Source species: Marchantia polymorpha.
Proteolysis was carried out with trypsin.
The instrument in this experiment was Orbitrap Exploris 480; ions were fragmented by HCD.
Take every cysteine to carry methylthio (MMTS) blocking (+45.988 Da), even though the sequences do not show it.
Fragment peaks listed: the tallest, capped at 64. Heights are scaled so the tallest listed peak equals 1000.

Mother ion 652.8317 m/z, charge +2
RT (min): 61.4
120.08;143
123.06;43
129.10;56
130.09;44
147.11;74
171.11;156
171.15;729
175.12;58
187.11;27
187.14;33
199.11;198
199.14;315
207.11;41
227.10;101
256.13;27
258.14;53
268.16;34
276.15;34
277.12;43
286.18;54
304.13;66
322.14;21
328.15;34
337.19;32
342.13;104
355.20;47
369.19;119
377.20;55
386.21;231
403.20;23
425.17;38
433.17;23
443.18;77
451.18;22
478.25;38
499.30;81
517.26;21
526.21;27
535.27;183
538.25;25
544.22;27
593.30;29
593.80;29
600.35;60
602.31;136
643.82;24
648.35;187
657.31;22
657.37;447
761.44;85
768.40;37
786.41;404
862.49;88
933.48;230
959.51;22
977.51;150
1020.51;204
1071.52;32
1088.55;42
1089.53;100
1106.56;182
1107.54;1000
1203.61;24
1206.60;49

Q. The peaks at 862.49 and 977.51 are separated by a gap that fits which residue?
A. The peaks are 115.02 apart, matching aspartate (D) with residue mass 115.03.

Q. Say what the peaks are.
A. b2 at 199.11 | y6 at 648.35 | y5 at 535.27 | y10 at 1106.56 | a2 at 171.11 | y9 at 977.51 | y11^2 at 602.31 | PED internal at 342.13 | y10-NH3 at 1089.53 | y8 at 862.49 | y7 at 761.44 | b4 at 443.18 | y1 at 147.11 | y1-H2O at 129.10 | y3 at 377.20 | y2-H2O at 258.14 | y1-NH3 at 130.09 | y10-H2O at 1088.55 | y4 at 478.25 | b4-H2O at 425.17 | b3 at 328.15 | y2 at 276.15 | y11-H2O^2 iso1 at 593.80 | y11-H2O^2 at 593.30 | b5-H2O at 526.21 | b5 at 544.22 | precursor-H2O^2 at 643.82 | y11 at 1203.61 | y9-H2O at 959.51 | b6 at 657.31 | y5-H2O at 517.26

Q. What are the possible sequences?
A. TPEDTILGTTEK
Confidence: confident, 99%

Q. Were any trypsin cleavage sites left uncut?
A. No, none.

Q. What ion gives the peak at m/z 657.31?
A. m/z 657.31 represents b6, namely the first 6 residues (TPEDTI), charge 1+.